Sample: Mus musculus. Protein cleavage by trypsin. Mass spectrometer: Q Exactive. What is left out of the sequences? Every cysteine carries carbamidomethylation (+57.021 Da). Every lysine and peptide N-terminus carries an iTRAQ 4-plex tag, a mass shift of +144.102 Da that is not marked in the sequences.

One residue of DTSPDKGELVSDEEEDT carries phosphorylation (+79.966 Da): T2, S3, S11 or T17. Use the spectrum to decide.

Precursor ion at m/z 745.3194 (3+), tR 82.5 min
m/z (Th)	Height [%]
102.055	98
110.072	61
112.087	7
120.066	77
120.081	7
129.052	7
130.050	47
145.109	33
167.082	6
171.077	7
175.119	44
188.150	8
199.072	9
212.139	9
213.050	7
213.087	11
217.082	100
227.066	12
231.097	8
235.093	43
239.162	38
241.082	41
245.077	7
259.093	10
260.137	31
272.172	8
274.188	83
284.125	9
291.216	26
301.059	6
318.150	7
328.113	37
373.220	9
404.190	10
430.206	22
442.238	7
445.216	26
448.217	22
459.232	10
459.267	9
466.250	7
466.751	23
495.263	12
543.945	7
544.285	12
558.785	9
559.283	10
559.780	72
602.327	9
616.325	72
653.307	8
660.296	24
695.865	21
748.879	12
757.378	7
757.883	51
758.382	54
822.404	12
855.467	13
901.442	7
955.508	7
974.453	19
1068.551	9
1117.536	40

Modification site S11, peptide DTSPDKGELVS[Phospho]DEEEDT. Fits S11, not T17: y1 at 120.066 and y2 at 235.093. When tested against b8(2+) at 559.780, b9(2+) at 616.325 and b5 at 660.296, the placement at S11 holds and the placement at S3 does not. What is seen for b8(2+) at 559.780, b9(2+) at 616.325 and b5 at 660.296 fits S11 and does not fit T2.

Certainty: 0.99
Peak annotations: 102.055 -> y1-H2O, 120.066 -> y1, 145.109 -> intact tag, 213.087 -> int. PD, 217.082 -> y2-H2O, 227.066 -> int. DE-H2O, 231.097 -> int. EE-CO, 235.093 -> y2, 241.082 -> int. EE-H2O, 245.077 -> int. DE, 259.093 -> int. EE, 260.137 -> b1, 430.206 -> b3-H2O, 448.217 -> b3, 459.267 -> int. KGE, 466.751 -> b6(2+), 495.263 -> b7(2+), 559.780 -> b8(2+), 616.325 -> b9(2+), 660.296 -> b5, 757.883 -> b12-H3PO4(2+), 758.382 -> b12-H3PO4(2+) 13C, 822.404 -> b13-H3PO4(2+)